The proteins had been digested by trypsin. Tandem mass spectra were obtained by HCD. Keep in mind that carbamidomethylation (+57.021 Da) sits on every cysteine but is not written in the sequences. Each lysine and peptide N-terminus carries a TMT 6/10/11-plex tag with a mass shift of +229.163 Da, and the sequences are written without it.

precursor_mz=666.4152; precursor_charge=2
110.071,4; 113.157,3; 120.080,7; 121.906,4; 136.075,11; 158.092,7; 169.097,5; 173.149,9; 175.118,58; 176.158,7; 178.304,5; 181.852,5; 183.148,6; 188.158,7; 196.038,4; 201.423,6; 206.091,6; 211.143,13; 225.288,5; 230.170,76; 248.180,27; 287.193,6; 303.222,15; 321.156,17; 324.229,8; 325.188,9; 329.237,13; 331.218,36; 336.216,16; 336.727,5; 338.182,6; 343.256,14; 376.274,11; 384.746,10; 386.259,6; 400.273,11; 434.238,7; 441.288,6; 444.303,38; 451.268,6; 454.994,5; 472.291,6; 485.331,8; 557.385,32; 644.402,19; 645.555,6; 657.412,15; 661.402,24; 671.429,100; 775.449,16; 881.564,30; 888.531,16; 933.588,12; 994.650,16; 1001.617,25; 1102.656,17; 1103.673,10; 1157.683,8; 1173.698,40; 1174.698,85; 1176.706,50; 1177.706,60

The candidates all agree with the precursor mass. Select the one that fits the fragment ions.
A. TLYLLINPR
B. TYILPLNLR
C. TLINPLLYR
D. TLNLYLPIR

Option C: TLINPLLYR. b and y ions matched: 5 for A, 3 for B, 13 for C and 7 for D.

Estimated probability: 95%
Other possibilities: TLINPILYR, probability 5%
Fragment assignments (best match):
136.075,imm(Y)
158.092,y1-NH3
175.118,y1
183.148,int. PL-CO
211.143,int. PL
230.170,tag ion
303.222,a1
321.156,y2-NH3
324.229,int. PLL
325.188,int. INP
331.218,b1
338.182,y2
434.238,y3-NH3
444.303,b2
451.268,y3
557.385,b3
657.412,p-H2O 2+
661.402,y5
671.429,b4
775.449,y6
881.564,b6
888.531,y7
994.650,b7
1001.617,y8